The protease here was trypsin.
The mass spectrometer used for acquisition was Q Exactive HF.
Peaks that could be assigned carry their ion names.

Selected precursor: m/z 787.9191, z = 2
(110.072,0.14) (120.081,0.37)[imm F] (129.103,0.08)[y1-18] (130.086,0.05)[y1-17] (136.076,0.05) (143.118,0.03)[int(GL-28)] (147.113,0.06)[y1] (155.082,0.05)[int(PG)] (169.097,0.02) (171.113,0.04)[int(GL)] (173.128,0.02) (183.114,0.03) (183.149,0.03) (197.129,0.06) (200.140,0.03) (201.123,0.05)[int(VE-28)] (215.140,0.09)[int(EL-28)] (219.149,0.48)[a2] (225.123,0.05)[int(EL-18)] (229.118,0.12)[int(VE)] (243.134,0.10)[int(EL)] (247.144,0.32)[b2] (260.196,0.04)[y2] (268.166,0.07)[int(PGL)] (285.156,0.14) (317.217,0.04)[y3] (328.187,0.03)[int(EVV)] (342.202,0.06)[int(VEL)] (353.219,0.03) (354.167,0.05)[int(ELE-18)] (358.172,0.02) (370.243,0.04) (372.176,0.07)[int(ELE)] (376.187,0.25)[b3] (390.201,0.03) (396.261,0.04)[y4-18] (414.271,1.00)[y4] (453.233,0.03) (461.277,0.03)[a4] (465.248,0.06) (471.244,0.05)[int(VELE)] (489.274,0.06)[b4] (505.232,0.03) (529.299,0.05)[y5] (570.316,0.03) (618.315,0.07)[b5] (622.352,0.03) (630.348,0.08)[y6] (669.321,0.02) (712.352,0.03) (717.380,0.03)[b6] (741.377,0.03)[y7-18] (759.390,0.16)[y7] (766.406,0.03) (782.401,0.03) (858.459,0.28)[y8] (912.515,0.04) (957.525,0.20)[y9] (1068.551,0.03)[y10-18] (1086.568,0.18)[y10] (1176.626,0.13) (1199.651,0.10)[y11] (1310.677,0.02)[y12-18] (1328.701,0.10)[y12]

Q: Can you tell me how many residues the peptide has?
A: Peptide length = 14 residues.

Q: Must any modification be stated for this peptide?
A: No, none.

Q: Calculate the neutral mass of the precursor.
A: In daltons, 1573.824, from (m/z − 1.00728) × 2.

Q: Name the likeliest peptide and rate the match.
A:
1. FVELEVVETDPGLK, almost certain, 99%